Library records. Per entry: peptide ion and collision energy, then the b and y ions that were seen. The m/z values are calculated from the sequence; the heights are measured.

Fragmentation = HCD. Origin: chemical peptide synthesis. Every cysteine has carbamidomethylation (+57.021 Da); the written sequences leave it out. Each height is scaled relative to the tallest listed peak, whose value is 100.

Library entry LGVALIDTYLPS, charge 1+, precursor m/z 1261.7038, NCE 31
(171.113,5) "b2", (203.103,15) "y2", (270.181,16) "b3", (341.218,71) "b4", (454.302,100) "b5",
(567.386,37) "b6", (682.413,16) "b7", (783.461,20) "b8", (946.524,24) "b9", (1059.609,4) "b10"

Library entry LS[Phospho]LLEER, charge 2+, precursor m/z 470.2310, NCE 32
(175.119,34) "y1", (273.648,8) "y4^2+", (281.090,11) "b2", (304.162,63) "y2", (433.204,69) "y3",
(546.288,100) "y4", (659.372,52) "y5", (826.371,11) "y6"

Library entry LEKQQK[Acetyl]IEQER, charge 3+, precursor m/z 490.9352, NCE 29
(175.119,16) "y1", (243.134,21) "b2", (281.135,1) "y4^2+", (304.162,8) "y2", (337.677,2) "y5^2+",
(399.229,17) "b6^2+", (422.730,4) "y6^2+", (432.220,31) "y3", (455.771,2) "b7^2+", (486.759,1) "y7^2+",
(499.287,7) "b4", (520.293,1) "b8^2+", (550.788,7) "y8^2+", (561.263,100) "y4", (614.836,96) "y9^2+",
(627.346,10) "b5", (674.347,61) "y5", (679.357,61) "y10^2+", (797.452,15) "b6", (844.452,16) "y6",
(910.536,2) "b7", (972.511,13) "y7", (1100.569,10) "y8"

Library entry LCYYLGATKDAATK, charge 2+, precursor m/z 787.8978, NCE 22
(274.122,50) "b2", (390.235,25) "y4", (437.185,25) "b3", (600.249,38) "b4", (651.340,50) "y12^2+",
(731.356,38) "y13^2+", (770.354,25) "b6", (862.463,100) "y9", (975.547,50) "y10", (1138.610,38) "y11",
(1185.561,25) "b10", (1301.674,38) "y12"

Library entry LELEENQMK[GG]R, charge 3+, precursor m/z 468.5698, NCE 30
(175.119,42) "y1", (243.134,100) "b2", (356.218,7) "b3", (417.257,38) "y2", (460.224,5) "y6^2+",
(485.261,6) "b4", (524.746,6) "y7^2+", (548.297,55) "y3", (581.288,14) "y8^2+", (614.303,5) "b5",
(676.356,29) "y4", (790.399,27) "y5", (919.441,37) "y6", (1048.484,17) "y7"

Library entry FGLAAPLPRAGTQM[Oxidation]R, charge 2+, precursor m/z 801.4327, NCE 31
(175.119,100) "y1", (205.097,30) "b2", (318.181,89) "b3", (389.218,89) "b4", (460.255,66) "b5",
(466.740,11) "y8^2+", (526.306,5) "b11^2+", (557.308,11) "b6", (571.809,20) "y10^2+", (607.327,9) "y11^2+",
(608.282,5) "y5", (640.859,3) "b13^2+", (642.846,9) "y12^2+", (670.392,19) "b7", (679.319,12) "y6",
(699.388,5) "y13^2+", (727.898,36) "y14^2+", (923.546,14) "b9", (932.473,6) "y8", (994.583,5) "b10",
(1142.610,6) "y10", (1280.711,9) "b13", (1427.746,8) "b14"

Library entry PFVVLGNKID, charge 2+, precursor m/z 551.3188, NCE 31
(134.045,2) "y1", (245.128,100) "b2", (247.129,5) "y2", (344.197,70) "b3", (375.224,8) "y3",
(428.258,2) "b8^2+", (443.265,30) "b4", (484.800,7) "b9^2+", (489.267,4) "y4", (546.288,37) "y5",
(556.349,15) "b5", (613.371,4) "b6", (659.372,36) "y6", (727.414,3) "b7", (758.441,36) "y7",
(855.509,10) "b8", (857.509,34) "y8", (1004.578,11) "y9"

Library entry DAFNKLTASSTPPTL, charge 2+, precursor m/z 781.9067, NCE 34
(132.102,3) "y1", (187.071,4) "b2", (233.150,6) "y2", (330.202,25) "y3", (334.140,4) "b3",
(427.255,100) "y4", (448.183,4) "b4", (528.303,2) "y5", (576.278,2) "b5", (689.362,7) "b6",
(773.404,1) "y8", (790.409,3) "b7", (861.446,3) "b8", (948.479,1) "b9"

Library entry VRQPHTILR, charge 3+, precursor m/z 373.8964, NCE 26
(175.119,31) "y1", (192.621,2) "b3^2+", (256.177,8) "b2", (288.203,17) "y2", (309.677,42) "b5^2+",
(360.201,17) "b6^2+", (368.727,4) "y6^2+", (384.235,21) "b3", (401.287,33) "y3", (416.743,6) "b7^2+",
(473.285,4) "b8^2+", (481.288,10) "b4", (502.335,100) "y4", (510.807,6) "y8^2+", (618.347,12) "b5",
(639.394,8) "y5"